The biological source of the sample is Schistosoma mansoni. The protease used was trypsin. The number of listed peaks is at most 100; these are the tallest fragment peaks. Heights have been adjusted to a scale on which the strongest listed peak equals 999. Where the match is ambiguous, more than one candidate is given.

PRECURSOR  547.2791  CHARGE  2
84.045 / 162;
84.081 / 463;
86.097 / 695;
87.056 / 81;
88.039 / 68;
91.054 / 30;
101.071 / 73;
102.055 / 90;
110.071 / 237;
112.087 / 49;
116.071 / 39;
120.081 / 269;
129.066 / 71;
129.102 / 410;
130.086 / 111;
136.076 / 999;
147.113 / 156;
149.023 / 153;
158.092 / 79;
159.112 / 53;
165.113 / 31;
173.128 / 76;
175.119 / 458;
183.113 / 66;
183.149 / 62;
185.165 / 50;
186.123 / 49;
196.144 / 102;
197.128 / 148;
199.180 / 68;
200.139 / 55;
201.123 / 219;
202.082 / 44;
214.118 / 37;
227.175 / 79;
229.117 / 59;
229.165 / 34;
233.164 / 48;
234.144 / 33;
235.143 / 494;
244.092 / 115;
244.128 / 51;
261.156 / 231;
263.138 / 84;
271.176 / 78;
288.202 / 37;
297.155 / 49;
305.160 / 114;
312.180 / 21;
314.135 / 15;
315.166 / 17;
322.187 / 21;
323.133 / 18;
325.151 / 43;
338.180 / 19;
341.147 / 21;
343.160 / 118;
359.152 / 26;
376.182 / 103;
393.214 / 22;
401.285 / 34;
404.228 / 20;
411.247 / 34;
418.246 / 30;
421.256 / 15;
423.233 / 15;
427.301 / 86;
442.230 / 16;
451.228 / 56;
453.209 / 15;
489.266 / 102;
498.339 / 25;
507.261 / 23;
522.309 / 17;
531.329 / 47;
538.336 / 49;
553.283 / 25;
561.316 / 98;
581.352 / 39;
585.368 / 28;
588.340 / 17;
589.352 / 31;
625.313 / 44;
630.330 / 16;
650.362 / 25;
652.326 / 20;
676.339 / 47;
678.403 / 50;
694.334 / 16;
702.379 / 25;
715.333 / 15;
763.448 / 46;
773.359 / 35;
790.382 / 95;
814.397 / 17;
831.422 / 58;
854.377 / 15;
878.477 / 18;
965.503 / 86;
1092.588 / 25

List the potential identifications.
#1 YVENVIDNK: confident

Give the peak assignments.
147.11 -> y1; 261.16 -> y2; 376.18 -> y3; 489.27 -> y4; 588.34 -> y5; 702.38 -> y6; 831.42 -> y7; 263.14 -> b2; 129.10 -> y1-H2O; 130.09 -> y1-NH3; 244.13 -> y2-NH3; 359.15 -> y3-NH3; 814.40 -> y7-NH3; 235.14 -> a2; 325.15 -> VEN-H2O internal; 343.16 -> VEN internal; 442.23 -> VENV internal; 84.05 -> E-H2O immonium; 84.08 -> K-NH3 immonium; 86.10 -> L/I immonium; 87.06 -> N immonium; 88.04 -> D immonium; 102.06 -> E immonium; 136.08 -> Y immonium

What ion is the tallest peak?
m/z 136.076 = Y immonium; the immonium ion of tyrosine.

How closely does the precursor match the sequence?
The expected m/z is 547.2798, making the error -1.4 ppm.

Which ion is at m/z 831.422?
m/z 831.422 is due to y7, that is, the last 7 residues (ENVIDNK), charge 1+.